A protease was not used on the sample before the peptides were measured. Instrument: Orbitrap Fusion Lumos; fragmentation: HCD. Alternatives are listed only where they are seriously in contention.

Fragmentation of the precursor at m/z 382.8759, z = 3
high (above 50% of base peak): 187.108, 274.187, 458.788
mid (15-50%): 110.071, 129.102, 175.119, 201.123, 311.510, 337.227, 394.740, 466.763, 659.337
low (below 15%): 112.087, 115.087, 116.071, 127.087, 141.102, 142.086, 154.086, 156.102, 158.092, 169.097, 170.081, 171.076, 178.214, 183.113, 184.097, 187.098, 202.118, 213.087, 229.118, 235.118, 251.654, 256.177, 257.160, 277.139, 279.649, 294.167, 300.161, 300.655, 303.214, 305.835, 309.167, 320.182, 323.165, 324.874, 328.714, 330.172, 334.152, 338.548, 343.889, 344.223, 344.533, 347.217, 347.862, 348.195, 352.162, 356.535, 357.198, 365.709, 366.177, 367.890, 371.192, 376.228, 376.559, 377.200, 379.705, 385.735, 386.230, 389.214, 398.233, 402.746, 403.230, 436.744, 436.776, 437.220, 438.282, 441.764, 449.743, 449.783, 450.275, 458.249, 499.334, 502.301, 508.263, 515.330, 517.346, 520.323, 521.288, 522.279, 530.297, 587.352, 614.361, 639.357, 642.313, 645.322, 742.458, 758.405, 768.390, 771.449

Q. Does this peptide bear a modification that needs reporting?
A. No, none to report.

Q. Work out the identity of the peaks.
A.
imm H	110.07
imm R-NH3	112.09
y1-NH3+	158.09
y1+	175.12
a2+	187.11
y4++	251.65
y2-H2O+	256.18
y2-NH3+	257.16
y2+	274.19
y7+++	311.51
y5++	320.18
b5++	323.17
b3-H2O+	334.15
y8+++	344.53
b3+	352.16
internal HLD	366.18
b6-NH3++	371.19
prec-NH3+++	377.20
b6++	379.71
y3+	389.21
y6++	398.23
b7++	437.22
y7-NH3++	458.25
y7++	466.76
y4+	502.30
b4+	508.26
internal RHLD	522.28
internal VHRH	530.30
y5+	639.36
b5+	645.32
b6+	758.41

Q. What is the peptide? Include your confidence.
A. DVHRHLDVR [almost certain, 99%]